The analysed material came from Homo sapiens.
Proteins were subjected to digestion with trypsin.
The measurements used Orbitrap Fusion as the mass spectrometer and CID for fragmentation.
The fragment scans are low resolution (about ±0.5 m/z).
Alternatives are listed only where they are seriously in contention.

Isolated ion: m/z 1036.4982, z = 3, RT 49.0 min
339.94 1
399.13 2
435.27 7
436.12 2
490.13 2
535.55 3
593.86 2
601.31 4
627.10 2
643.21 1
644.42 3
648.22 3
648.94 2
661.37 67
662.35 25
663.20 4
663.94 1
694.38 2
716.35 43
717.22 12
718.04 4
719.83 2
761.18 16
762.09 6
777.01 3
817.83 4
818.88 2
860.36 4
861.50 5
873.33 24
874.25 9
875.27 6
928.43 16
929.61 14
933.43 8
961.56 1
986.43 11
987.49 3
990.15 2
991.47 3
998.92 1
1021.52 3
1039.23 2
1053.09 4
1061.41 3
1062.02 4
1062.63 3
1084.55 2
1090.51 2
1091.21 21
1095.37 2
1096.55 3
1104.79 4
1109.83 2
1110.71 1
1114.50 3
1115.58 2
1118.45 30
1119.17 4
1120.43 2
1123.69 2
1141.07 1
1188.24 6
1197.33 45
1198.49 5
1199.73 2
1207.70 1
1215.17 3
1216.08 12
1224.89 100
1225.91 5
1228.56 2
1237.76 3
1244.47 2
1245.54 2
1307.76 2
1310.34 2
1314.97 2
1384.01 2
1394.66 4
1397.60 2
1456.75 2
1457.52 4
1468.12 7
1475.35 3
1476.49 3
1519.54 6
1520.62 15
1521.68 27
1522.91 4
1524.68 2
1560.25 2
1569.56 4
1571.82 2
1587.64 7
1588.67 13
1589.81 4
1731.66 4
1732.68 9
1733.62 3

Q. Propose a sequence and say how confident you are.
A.
1. (+229.16)-LEEDPDGEEGSSIPWNHLPDPEIFR (99%)

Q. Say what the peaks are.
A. {"y3": 435.27, "y3 isotope": 436.12, "b3": 601.31, "y5": 661.37, "y5 isotope": 662.35, "b4": 716.35, "b4 isotope": 717.22, "y12++": 761.18, "y7": 873.33, "y7 isotope": 874.25, "b6": 928.43, "y16++": 933.43, "y8": 986.43, "y8 isotope": 987.49, "b17++": 1061.41, "b8-H2O": 1096.55, "b8": 1114.50, "b8 isotope": 1115.58, "b18++": 1118.45, "y9": 1123.69, "y12": 1520.62, "b13": 1587.64}

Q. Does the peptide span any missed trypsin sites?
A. No missed cleavages.